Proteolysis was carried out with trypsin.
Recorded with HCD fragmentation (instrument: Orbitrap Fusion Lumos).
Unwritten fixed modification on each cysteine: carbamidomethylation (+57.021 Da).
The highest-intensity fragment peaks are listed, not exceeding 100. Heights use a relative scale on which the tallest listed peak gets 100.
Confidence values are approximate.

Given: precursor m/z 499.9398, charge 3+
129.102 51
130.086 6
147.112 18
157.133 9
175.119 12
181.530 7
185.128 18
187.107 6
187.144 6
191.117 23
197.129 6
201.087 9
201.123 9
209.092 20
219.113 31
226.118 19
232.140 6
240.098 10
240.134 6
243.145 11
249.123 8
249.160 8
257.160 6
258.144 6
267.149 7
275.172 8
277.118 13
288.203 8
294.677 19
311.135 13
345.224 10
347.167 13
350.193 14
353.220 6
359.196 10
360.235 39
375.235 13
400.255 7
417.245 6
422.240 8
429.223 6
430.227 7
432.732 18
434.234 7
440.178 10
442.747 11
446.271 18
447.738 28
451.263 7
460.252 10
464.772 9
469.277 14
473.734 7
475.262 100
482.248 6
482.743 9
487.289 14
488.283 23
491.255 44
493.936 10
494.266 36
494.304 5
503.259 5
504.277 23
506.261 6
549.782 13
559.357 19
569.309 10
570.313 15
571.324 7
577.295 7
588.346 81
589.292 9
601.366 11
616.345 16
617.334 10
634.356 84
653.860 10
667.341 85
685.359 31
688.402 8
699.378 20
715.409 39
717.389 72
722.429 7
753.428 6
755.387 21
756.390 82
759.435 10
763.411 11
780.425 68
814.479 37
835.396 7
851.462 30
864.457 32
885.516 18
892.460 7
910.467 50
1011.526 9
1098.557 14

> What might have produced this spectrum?
- KGTISFFEIDGRK | almost certain

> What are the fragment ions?
129.10	y1-H2O
130.09	y1-NH3
147.11	y1
201.12	internal IS
249.12	internal FE-CO
277.12	internal FE
294.68	y5(2+)
350.19	y6-H2O(2+)
359.20	y6(2+)
360.24	y3
400.26	b4
432.73	y7(2+)
469.28	b5-H2O
475.26	y4
487.29	b5
493.94	prec-H2O(3+)
494.27	prec-NH3(3+)
506.26	y8(2+)
549.78	y9(2+)
571.32	y5-NH3
588.35	y5
589.29	b11-H2O(2+)
616.35	b6-H2O
617.33	b6-NH3
634.36	b6
685.36	y12(2+)
699.38	y6-H2O
717.39	y6
763.41	b7-H2O
864.46	y7
892.46	b8-H2O
910.47	b8
1011.53	y8
1098.56	y9
Likely interfering peptide: FAIYETVR (2+, m/z 499.77): y1 175.12, b2 219.11, y3 375.24, y4 504.28, y5 667.34, y6 780.43, y7 851.46